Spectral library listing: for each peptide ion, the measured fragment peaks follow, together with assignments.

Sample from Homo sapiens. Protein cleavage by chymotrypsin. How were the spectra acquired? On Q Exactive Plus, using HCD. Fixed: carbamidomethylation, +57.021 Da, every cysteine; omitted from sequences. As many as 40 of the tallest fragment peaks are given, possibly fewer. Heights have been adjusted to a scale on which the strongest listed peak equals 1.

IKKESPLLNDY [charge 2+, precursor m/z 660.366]
110.071(0.276)
120.081(0.259)
129.102(1.000)
136.076(0.338) <Imm-Y>
165.054(0.074)
166.086(0.157)
178.053(0.103)
182.081(0.252) <y1+>
185.165(0.132)
187.144(0.072)
201.123(0.093)
210.025(0.327)
213.159(0.123)
228.133(0.078)
230.076(0.188)
240.099(0.068)
242.187(0.067) <b2+>
297.107(0.158) <y2+>
342.204(0.072) <b6++>
411.153(0.066) <y3+>
569.830(0.199) <b10++>
570.339(0.097)
586.361(0.087) <b5+>
611.277(0.079)
651.354(0.095) <p-H2O++>
654.331(0.084)
654.656(0.164)
704.801(0.114)
733.311(0.089)
734.370(0.101) <y6+>
749.312(0.077)
796.492(0.169) <b7+>
832.352(0.077)
880.344(0.118)
909.571(0.175) <b8+>
910.586(0.072)
979.425(0.104)
1023.623(0.064) <b9+>
1078.544(0.129) <y9+>
1108.462(0.162)
How sure: 0.99

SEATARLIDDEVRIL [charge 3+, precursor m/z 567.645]
102.055(0.039) <Imm-E>
104.053(0.047)
110.072(0.044)
120.081(0.139)
126.055(0.110)
129.102(0.068)
132.102(0.029) <y1+>
136.076(0.036)
144.065(0.030)
150.058(0.048)
154.050(0.131)
166.086(0.028)
171.076(0.128)
182.081(0.030)
189.087(0.514) <a2+>
217.082(0.405) <b2+>
288.119(0.047) <b3+>
378.209(0.030)
401.288(0.030) <y3+>
417.218(0.025)
500.355(0.129) <y4+>
514.236(0.084)
620.836(0.041)
621.348(0.027)
629.399(0.088) <y5+>
656.883(0.114) <y11++>
661.306(0.036)
686.386(0.040)
707.407(0.306) <y12++>
729.389(0.040) <b7+>
733.919(0.086) <y13-H2O++>
734.413(0.088) <y13-NH3++>
735.385(0.058)
741.426(0.077)
742.925(1.000) <y13++>
798.441(0.042) <y14-H2O++>
807.448(0.046) <y14++>
856.453(0.053)
859.451(0.114) <y7+>
985.495(0.046)
How sure: 0.99

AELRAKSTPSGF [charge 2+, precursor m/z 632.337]
110.071(0.170)
120.081(0.193) <Imm-F>
129.102(0.818)
136.076(0.094)
157.097(0.149) <int PS-CO>
160.042(0.105)
166.086(0.241) <y1+>
167.019(0.836)
173.092(0.146) <a2+>
178.053(0.107)
185.092(0.392) <int PS>
201.086(0.183) <b2+>
210.025(0.476)
223.107(0.193) <y2+>
242.113(0.098) <int PSG>
251.051(0.147)
310.140(0.134) <y3+>
407.192(1.000) <y4+>
468.767(0.152) <b9-H2O++>
470.272(0.102) <b4+>
503.275(0.118)
508.237(0.135) <y5+>
512.282(0.142) <b10-H2O++>
532.297(0.643) <y10++>
540.795(0.131) <b11-H2O++>
541.305(0.115) <b5+>
549.806(0.114)
558.804(0.306)
566.809(0.094)
610.323(0.137)
614.327(0.214)
623.338(0.290) <p-H2O++>
669.405(0.272) <b6+>
756.434(0.118) <b7+>
813.459(0.236)
829.489(0.206) <a8+>
831.443(0.094)
839.471(0.405) <b8-H2O+>
857.483(0.570) <b8+>
1004.514(0.159)
How sure: 0.99

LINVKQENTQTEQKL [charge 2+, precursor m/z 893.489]
129.102(0.849)
176.020(0.144)
178.054(0.232)
186.123(0.245) <int NV-CO>
199.180(0.503) <a2+>
210.025(0.188)
214.119(0.133) <int NV>
227.175(0.367) <b2+>
239.152(0.137)
240.134(0.339)
257.162(0.114) <int KQ>
260.042(0.117)
260.196(0.439) <y2+>
341.218(1.000) <b3+>
371.227(0.173) <y3-NH3+>
388.258(0.191) <y3+>
412.294(0.259) <a4+>
440.286(0.240) <b4+>
471.076(0.122)
517.303(0.105) <y4+>
618.347(0.245) <y5+>
673.849(0.147) <y11++>
696.445(0.147) <b6+>
746.400(0.109) <y6+>
780.405(0.254) <y13++>
825.483(0.154) <b7+>
836.946(0.183) <y14++>
847.456(0.134) <y7+>
876.458(0.111)
884.479(0.197) <p-H2O++>
884.978(0.359) <p-NH3++>
939.522(0.113) <b8+>
961.489(0.184) <y8+>
1090.539(0.232) <y9+>
1168.628(0.144) <b10+>
1201.567(0.259) <y10-NH3+>
1218.598(0.412) <y10+>
1346.686(0.486) <y11+>
1398.711(0.121) <b12+>
1526.765(0.129) <b13+>
How sure: 0.99